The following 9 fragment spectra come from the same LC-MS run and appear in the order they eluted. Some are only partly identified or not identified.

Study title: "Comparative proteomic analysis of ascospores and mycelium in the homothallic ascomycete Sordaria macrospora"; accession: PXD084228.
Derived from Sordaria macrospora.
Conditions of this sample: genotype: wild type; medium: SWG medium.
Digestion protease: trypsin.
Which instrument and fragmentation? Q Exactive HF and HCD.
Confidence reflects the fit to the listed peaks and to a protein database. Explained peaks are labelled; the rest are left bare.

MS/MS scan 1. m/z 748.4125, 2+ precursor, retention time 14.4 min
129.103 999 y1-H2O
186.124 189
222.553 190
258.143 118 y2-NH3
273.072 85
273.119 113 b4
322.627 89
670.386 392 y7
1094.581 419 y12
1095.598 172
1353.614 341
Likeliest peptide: SAGGKPANAAPAGGIQK at M+1 (60%)
Precursor neutral mass: 1494.810 Da (M+1 peak)

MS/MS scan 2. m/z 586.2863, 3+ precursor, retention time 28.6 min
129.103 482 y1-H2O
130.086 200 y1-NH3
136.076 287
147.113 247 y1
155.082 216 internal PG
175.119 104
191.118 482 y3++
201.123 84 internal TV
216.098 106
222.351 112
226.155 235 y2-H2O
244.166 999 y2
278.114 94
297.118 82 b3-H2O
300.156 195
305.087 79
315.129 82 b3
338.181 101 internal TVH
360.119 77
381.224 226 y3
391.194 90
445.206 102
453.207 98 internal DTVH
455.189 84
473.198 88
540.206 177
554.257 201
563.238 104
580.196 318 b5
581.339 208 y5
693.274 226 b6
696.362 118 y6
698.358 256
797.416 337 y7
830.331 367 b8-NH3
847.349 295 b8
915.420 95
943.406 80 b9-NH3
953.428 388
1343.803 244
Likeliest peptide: QGEQDIPGLTDTVHPK plus a sodium ion in place of a proton (+21.982 Da), site not determined (90%)
Protein match: 40S ribosomal protein S6 (SMACR_06262, A0A8S8ZJN1) | Precursor neutral mass: 1755.837 Da

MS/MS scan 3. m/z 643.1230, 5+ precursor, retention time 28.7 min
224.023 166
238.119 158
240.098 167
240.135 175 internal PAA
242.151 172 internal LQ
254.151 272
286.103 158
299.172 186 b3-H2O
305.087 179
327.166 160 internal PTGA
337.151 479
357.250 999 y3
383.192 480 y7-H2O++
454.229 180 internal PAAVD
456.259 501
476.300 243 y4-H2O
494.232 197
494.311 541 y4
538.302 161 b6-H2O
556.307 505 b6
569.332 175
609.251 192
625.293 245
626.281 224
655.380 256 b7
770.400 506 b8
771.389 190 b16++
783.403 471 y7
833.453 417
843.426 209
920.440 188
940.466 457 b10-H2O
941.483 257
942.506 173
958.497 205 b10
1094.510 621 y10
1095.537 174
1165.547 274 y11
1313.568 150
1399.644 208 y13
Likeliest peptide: TSKPAAVDTSLQGSPTGAAASFASSHSSDHPLK at M+1 (90%)
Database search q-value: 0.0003 | Protein match: Glutathione S-transferase (SMACR_01241, A0A8S8ZHI3) | Precursor neutral mass: 3210.579 Da (M+1 peak) | Residues the ladder does not order: T1-A6, T9-S10, L11-T16, G17-A20, S21-F22, S24-H26, S27-D29, P31-K33

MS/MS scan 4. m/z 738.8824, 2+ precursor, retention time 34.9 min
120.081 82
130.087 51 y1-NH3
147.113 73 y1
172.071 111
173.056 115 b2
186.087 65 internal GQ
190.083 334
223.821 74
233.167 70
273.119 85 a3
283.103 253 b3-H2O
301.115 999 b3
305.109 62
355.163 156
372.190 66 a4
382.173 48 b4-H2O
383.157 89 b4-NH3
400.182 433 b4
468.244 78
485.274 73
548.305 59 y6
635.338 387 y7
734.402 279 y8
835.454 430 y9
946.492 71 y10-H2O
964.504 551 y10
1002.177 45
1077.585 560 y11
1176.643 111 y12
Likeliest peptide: N(+0.98)GQVLETVSGSSAVK (95%)
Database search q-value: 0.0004 | Protein match: Thioredoxin domain-containing protein (SMACR_08463, A0A8S8ZHC2) | Precursor neutral mass: 1475.750 Da | Residues the ladder does not order: N1-G2, G10-V14

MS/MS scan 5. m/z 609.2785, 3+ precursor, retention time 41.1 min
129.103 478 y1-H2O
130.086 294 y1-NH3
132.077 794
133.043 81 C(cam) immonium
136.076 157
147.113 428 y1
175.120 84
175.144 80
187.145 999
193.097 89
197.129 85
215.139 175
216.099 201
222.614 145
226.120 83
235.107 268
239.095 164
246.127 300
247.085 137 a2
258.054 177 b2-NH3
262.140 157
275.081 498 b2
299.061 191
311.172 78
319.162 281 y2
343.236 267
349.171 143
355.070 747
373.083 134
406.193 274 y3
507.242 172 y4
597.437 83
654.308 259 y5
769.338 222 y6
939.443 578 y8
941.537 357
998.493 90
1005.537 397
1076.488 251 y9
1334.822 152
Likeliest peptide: NC(+57.02)LTNFHGLDFTSD(+57.02)K (70%)
Precursor neutral mass: 1824.814 Da

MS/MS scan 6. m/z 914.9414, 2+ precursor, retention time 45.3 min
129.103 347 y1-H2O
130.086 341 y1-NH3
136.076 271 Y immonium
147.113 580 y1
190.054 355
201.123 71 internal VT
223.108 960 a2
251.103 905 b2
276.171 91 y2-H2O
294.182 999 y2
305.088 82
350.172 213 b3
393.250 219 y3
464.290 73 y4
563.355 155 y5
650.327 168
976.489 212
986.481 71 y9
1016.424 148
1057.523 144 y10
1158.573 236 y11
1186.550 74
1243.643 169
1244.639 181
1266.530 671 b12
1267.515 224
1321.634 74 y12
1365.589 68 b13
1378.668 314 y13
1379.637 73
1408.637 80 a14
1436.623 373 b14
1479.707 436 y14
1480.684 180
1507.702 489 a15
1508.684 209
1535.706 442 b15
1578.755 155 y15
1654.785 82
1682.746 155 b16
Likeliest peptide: SYVTGYTASQADVAVFK and a sodium ion in place of a proton (+21.982 Da), position not fixed by the fragments (90%)
Protein match: Elongation factor 1-beta (SMACR_07431, A0A8S8ZQ80) | Precursor neutral mass: 1827.868 Da

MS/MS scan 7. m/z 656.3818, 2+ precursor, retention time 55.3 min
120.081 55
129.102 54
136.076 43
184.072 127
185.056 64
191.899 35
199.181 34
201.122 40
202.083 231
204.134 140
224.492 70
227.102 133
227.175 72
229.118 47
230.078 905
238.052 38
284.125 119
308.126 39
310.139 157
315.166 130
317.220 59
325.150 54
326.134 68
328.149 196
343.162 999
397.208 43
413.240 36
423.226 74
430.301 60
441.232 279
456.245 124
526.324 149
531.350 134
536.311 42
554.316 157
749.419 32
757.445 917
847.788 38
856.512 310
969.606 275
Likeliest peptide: unassigned
Precursor neutral mass: 1310.749 Da

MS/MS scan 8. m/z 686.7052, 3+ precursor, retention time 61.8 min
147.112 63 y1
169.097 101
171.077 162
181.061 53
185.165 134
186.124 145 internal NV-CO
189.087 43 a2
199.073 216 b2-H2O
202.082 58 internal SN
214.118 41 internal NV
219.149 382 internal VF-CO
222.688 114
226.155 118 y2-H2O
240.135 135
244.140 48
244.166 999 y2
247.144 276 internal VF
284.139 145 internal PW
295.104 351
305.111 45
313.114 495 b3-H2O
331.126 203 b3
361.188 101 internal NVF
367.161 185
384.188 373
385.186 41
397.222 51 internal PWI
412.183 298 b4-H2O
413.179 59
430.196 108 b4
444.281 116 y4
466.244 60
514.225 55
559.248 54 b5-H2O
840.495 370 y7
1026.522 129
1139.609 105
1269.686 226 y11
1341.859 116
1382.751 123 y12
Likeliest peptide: ESNVFVIGS(+27.99)EKPWISLPK (35%)
Precursor neutral mass: 2057.094 Da

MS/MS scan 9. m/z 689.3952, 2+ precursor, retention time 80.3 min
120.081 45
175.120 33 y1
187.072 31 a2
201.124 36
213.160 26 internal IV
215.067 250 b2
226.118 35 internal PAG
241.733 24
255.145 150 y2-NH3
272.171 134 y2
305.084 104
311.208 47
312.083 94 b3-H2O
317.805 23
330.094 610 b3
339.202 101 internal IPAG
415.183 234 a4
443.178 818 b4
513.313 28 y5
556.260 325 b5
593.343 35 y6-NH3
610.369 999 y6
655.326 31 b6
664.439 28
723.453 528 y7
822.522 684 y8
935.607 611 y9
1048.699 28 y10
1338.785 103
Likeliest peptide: (+27.99)-DADIIVIPAGIPR (85%)
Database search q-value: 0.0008 | Protein match: Malate dehydrogenase (SMACR_07106, A0A8S8ZPP0) | Precursor neutral mass: 1376.776 Da | Residues the ladder does not order: D1-A2, A9-I11